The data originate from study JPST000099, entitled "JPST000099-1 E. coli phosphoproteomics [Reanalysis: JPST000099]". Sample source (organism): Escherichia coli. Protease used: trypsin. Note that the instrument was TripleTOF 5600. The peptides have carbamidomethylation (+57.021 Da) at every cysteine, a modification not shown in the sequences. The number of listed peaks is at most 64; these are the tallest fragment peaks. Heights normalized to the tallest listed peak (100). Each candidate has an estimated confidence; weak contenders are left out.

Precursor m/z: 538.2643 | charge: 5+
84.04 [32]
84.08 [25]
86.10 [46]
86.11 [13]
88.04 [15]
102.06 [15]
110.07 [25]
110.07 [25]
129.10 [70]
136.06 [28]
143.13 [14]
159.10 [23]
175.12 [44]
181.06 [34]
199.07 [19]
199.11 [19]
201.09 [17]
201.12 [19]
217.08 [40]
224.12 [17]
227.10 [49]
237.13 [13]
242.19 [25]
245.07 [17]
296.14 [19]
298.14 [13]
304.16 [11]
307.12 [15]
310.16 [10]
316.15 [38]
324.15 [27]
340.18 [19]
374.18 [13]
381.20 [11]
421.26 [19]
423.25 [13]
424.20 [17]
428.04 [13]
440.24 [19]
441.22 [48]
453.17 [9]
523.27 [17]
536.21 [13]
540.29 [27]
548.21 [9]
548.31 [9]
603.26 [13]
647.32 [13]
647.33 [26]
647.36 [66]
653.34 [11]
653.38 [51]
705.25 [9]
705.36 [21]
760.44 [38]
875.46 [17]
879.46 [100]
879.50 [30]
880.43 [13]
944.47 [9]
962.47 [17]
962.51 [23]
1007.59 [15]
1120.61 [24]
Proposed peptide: DENGIWHGEETEAVLKPEIVHER
Chance of being right: 45%
Competing matches: DENGIWHGEETEAVLKPELVHER (45%)
These differ only by I and L, which have the same mass.
Annotated peaks, assuming the first:
84.04 [32] (imm E-H2O)
84.08 [25] (imm K-NH3)
86.10 [46] (imm L/I)
86.11 [13] (n/a)
88.04 [15] (a1+)
102.06 [15] (n/a)
110.07 [25] (n/a)
110.07 [25] (imm H)
129.10 [70] (n/a)
136.06 [28] (n/a)
143.13 [14] (n/a)
159.10 [23] (n/a)
175.12 [44] (y1+)
181.06 [34] (n/a)
199.07 [19] (n/a)
199.11 [19] (n/a)
201.09 [17] (n/a)
201.12 [19] (n/a)
217.08 [40] (n/a)
224.12 [17] (n/a)
227.10 [49] (n/a)
237.13 [13] (n/a)
242.19 [25] (n/a)
245.07 [17] (b2+)
296.14 [19] (n/a)
298.14 [13] (n/a)
304.16 [11] (y2+)
307.12 [15] (n/a)
310.16 [10] (n/a)
316.15 [38] (n/a)
324.15 [27] (n/a)
340.18 [19] (n/a)
374.18 [13] (n/a)
381.20 [11] (n/a)
421.26 [19] (n/a)
423.25 [13] (n/a)
424.20 [17] (y3-NH3+)
428.04 [13] (n/a)
440.24 [19] (y7++)
441.22 [48] (y3+)
453.17 [9] (int. HGEE)
523.27 [17] (y4-NH3+)
536.21 [13] (n/a)
540.29 [27] (y4+)
548.21 [9] (n/a)
548.31 [9] (n/a)
603.26 [13] (n/a)
647.32 [13] (n/a)
647.33 [26] (n/a)
647.36 [66] (n/a)
653.34 [11] (n/a)
653.38 [51] (y5+)
705.25 [9] (n/a)
705.36 [21] (int. PEIVHE)
760.44 [38] (n/a)
875.46 [17] (n/a)
879.46 [100] (y7+)
879.50 [30] (n/a)
880.43 [13] (n/a)
944.47 [9] (n/a)
962.47 [17] (n/a)
962.51 [23] (n/a)
1007.59 [15] (n/a)
1120.61 [24] (n/a)